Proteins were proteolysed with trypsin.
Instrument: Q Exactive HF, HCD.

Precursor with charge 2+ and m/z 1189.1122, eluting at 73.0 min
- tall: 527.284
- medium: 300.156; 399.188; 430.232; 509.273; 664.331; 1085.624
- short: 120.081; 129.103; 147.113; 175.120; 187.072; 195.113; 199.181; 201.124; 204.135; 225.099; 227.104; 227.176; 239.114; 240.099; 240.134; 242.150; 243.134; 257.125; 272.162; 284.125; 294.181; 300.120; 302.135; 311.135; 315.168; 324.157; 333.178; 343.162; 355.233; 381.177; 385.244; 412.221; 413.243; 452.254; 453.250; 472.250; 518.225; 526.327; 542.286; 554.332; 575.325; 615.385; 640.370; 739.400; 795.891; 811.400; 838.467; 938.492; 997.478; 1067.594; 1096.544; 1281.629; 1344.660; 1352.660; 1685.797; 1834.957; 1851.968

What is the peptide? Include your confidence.
GEILLEEEKSTDFVFIPPEGK
Confidence: 99%
Alternative assignments: -

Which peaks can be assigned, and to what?
- y5, 527.284
- y4, 430.232
- y5-H2O, 509.273
- b3, 300.156
- y2, 204.135
- int PPE, 324.157
- imm F, 120.081
- y1-H2O, 129.103
- b4, 413.243
- int IL-CO, 199.181
- int IL, 227.176
- y3-H2O, 315.168
- b2, 187.072
- y4-H2O, 412.221
- y6, 640.370
- int PE, 227.104
- int PP, 195.113
- b12, 1344.660
- y1, 147.113
- int EI, 243.134
- int PEG, 284.125
- int PPEG, 381.177
- y3, 333.178
- b5, 526.327
- a4, 385.244
- a3, 272.162

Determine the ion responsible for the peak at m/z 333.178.
It is y3 at m/z 333.178: the last 3 residues (EGK), charge 1+.

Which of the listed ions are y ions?
y1, y2, y3, y4, y5 and y6.

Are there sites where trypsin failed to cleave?
The chain stayed uncut after K9, which makes 1.